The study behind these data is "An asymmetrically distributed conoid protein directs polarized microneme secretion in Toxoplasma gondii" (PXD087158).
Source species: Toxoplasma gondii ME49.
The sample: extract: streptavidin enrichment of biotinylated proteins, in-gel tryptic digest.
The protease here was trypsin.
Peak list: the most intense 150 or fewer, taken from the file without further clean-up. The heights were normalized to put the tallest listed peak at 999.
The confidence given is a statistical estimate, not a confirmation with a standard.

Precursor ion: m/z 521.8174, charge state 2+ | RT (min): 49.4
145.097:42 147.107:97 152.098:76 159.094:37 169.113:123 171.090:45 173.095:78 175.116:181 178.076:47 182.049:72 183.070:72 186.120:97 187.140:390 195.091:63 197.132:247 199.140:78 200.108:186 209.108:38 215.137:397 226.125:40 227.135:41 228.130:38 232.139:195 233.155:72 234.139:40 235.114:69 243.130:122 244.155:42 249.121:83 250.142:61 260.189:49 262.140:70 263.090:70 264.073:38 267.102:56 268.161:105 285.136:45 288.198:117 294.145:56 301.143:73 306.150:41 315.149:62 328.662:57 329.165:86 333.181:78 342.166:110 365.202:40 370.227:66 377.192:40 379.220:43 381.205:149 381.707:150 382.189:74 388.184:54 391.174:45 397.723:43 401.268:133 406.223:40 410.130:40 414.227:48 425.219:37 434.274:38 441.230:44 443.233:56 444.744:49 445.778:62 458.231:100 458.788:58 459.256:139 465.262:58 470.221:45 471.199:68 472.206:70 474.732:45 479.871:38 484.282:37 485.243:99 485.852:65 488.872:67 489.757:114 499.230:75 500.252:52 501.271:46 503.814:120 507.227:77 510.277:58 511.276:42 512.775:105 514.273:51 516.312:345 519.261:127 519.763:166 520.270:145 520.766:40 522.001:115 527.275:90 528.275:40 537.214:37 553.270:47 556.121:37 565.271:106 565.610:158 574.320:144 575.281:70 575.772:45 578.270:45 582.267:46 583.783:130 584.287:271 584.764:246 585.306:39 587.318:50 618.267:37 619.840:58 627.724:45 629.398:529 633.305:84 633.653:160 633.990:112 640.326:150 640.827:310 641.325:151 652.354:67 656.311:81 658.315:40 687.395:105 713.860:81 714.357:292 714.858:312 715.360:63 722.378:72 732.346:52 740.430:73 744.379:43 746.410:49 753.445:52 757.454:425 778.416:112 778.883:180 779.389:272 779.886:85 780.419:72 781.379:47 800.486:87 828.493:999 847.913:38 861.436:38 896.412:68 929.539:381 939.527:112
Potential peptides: {"LTAQIDILR": "confident, 99%"}
Chemical formula: C46H83N13O14
Calculated mass: 1041.6182 Da
Cleavages seen: 7 of 8
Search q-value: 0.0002
Observed mass: 1041.620 Da
Order taken from the database: D6-I7
Ions assigned: 175.116 = y1+ | 187.140 = a2+ | 197.132 = b2-H2O+ | 215.137 = b2+ | 250.142 = y4-NH3++ | 268.161 = b3-H2O+ | 288.198 = y2+ | 370.227 = y6-H2O++ | 414.227 = b4+ | 516.312 = y4+ | 629.398 = y5+ | 740.430 = y6-NH3+ | 757.454 = y6+ | 828.493 = y7+ | 929.539 = y8+